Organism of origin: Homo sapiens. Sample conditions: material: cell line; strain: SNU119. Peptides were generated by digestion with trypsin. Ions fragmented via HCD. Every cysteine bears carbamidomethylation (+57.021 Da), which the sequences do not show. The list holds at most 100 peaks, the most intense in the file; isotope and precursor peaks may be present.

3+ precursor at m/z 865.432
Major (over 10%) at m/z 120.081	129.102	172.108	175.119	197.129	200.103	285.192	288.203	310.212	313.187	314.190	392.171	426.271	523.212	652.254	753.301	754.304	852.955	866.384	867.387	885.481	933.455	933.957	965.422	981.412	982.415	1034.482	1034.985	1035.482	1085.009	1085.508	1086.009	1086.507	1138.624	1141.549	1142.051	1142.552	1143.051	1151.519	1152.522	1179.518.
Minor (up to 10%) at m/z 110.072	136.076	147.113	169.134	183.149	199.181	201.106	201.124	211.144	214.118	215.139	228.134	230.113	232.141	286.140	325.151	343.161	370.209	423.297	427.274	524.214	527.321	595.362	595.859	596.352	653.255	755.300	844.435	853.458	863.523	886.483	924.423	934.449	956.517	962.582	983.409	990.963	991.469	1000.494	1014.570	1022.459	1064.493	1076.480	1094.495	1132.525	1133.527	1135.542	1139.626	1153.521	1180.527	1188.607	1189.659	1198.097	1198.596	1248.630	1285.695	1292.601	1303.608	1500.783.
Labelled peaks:
- 175.119: y1 +R
- 232.141: y2 +G
- 392.171: y3 +C
- 523.212: y4 +M
- 652.254: y5 +E
- 753.301: y6 +T
- 981.412: y8 +DL
- 1094.495: y9 +L
- 1151.519: y10 +G
- 933.455: y17^2
- 990.963: y18^2 +D
- 1034.482: y19^2 +S
- 1085.009: y20^2 +T
- 1141.549: y21^2 +L
- 1198.097: y22^2 +I
- 200.103: b2 +[+43.0058]-GV
- 313.187: b3 +I
- 426.271: b4 +L
- 527.321: b5 +T
- 885.481: b8 +SDR
- 1138.624: b11 +PGV
- 1285.695: b12 +F
- 1500.783: b15 +SAG
- 1076.480: y9-18
- 172.108: a2
- 285.192: a3
- 197.129: internal LT-18
- 215.139: internal LT
- 286.140: internal GLD
- 120.081: imm. F
- 201.106: b2 iso1
- 314.190: b3 iso1
- 427.274: b4 iso1
- 524.214: y4 iso1
- 653.255: y5 iso1
- 754.304: y6 iso1
- 886.483: b8 iso1
- 933.957: y17^2 iso1
- 982.415: y8 iso1
- 991.469: y18^2 iso1
- 1034.985: y19^2 iso1
- 1035.482: y19^2 iso2
- 1085.508: y20^2 iso1
- 1086.009: y20^2 iso2
- 1086.507: y20^2 iso3
- 1139.626: b11 iso1
- 1142.051: y21^2 iso1
- 1142.552: y21^2 iso2
- 1143.051: y21^2 iso3
- 1152.522: y10 iso1
- 1153.521: y10 iso2
- 1198.596: y22^2 iso1
Best hit: [+43.0058]-GVILTSDRPGVFSAGLDLTEMCGR, 99%
Mods: carbamylation on the N-terminus | Molecular formula: C109H180N32O37S2 | Calculated monoisotopic mass: 2593.2629 Da | Protein match: Enoyl-CoA delta isomerase 1, mitochondrial (ECI1, P42126) | Taxon: Homo sapiens